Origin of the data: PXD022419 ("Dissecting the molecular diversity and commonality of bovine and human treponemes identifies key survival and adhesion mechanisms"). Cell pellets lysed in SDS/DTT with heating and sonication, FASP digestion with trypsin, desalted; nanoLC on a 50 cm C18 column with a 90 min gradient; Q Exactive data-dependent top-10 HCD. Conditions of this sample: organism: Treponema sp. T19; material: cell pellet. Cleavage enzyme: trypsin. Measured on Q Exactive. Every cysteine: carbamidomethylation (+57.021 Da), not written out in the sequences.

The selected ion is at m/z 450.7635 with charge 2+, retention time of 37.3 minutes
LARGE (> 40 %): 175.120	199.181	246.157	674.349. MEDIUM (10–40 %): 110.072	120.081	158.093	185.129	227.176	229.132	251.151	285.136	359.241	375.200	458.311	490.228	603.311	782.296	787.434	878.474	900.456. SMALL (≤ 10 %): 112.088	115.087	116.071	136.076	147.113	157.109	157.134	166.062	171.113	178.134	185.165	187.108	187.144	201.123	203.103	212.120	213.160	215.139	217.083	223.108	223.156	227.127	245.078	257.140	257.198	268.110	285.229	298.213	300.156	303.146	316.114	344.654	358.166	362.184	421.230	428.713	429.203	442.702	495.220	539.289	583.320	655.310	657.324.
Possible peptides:
* IIALDEAR (99%)
Modifications: none | Molecular formula: C39H69N11O13 | Theoretical neutral mass: 899.5076 Da | Neutral mass: 899.512 Da | Order taken from the database: none
Ions assigned: y6+ at 674.349, y2+ at 246.157, a2+ at 199.181, y1+ at 175.120, y3+ at 375.200, y7+ at 787.434, b2+ at 227.176, y5+ at 603.311, y2-NH3+ at 229.132, y1-NH3+ at 158.093, y4+ at 490.228, internal IA at 185.129, internal IA-CO at 157.134, internal DE at 245.078, internal ALD at 300.156, immonium R-NH3 at 112.088, internal DEA at 316.114, y6-NH3+ at 657.324, internal ALDE at 429.203, b3+ at 298.213, internal DE-CO at 217.083, y1-H2O+ at 157.109